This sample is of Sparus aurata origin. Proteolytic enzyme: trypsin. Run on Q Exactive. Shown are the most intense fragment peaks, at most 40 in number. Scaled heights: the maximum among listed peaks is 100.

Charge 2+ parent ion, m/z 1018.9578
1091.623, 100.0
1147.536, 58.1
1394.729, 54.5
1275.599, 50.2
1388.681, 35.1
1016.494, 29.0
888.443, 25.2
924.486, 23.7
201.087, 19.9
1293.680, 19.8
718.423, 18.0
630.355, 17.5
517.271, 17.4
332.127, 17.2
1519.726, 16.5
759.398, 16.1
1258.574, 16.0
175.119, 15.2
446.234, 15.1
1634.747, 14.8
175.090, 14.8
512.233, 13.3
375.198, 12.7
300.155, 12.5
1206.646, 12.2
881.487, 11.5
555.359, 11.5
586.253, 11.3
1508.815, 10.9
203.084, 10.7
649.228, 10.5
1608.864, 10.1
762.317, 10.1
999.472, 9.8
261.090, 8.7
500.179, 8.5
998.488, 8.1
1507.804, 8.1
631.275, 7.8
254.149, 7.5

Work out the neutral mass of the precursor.
Take the m/z, subtract 1.00728, multiply what remains by 2, and you get 2035.901 Da.

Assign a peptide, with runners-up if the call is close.
AMEADMLQMQEELAAAER 99%

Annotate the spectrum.
175.090	a2
175.119	y1
201.087	internal EA
203.084	b2
261.090	internal ME
332.127	b3
375.198	y3
446.234	y4
500.179	b5-18
517.271	y5
630.355	y6
649.228	b6
759.398	y7
762.317	b7
888.443	y8
998.488	y9-18
999.472	y9-17
1016.494	y9
1147.536	y10
1258.574	y11-17
1275.599	y11
1388.681	y12
1519.726	y13
1634.747	y14